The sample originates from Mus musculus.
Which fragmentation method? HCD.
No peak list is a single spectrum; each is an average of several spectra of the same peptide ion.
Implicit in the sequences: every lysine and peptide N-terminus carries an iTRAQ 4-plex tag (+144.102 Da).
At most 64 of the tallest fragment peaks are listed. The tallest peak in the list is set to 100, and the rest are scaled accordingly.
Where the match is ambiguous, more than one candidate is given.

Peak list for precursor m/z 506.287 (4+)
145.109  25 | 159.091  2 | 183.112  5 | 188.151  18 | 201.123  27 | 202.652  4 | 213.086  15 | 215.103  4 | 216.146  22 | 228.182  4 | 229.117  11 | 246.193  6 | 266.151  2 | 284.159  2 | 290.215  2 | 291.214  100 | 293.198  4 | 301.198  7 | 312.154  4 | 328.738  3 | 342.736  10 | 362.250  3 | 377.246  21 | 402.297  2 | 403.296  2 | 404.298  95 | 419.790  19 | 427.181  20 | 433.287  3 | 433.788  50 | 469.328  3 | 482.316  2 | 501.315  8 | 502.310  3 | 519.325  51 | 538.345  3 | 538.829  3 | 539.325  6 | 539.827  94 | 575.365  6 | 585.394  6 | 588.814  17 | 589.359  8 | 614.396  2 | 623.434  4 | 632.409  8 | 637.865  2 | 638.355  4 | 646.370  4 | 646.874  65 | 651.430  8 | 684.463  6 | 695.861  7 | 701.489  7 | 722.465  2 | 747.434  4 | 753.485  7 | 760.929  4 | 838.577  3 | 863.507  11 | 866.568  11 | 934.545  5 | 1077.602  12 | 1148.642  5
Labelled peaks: 291.214 y1 +K | 404.298 y2 +L | 202.652 y2++ | 519.325 y3 +D | 632.409 y4 +L | 747.434 y5 +D | 216.146 b1 +A | 585.394 b3 +PK | 293.198 b3++ | 684.463 b4 +V | 342.736 b4++ | 588.814 b8++ | 638.355 b9++ +V | 695.861 b10++ +D | 501.315 y3-H2O | 614.396 y4-H2O | 753.485 b5-H3PO4 | 377.246 b5-H3PO4++ | 866.568 b6-H3PO4 | 433.788 b6-H3PO4++ | 482.316 b7-H3PO4++ | 539.827 b8-H3PO4++ | 589.359 b9-H3PO4++ | 646.874 b10-H3PO4++ | 760.929 b12-H3PO4++ | 188.151 a1 | 201.123 int(DL-CO) | 213.086 int(PD) | 215.103 int(DV) | 229.117 int(DL) | 312.154 int(PDV) | 427.181 int(PDVD) | 469.328 int(PKV) | 145.109 whole tag | 502.310 y3-H2O 13C
Proposed sequence: APKVS[Phospho]LPDVDLDLK [secure, 99%]
Theoretical neutral mass: 2021.1175 Da
Backbone bonds with an ion: 9 of 13
Order not shown by the fragments: P2-K3, S5-D8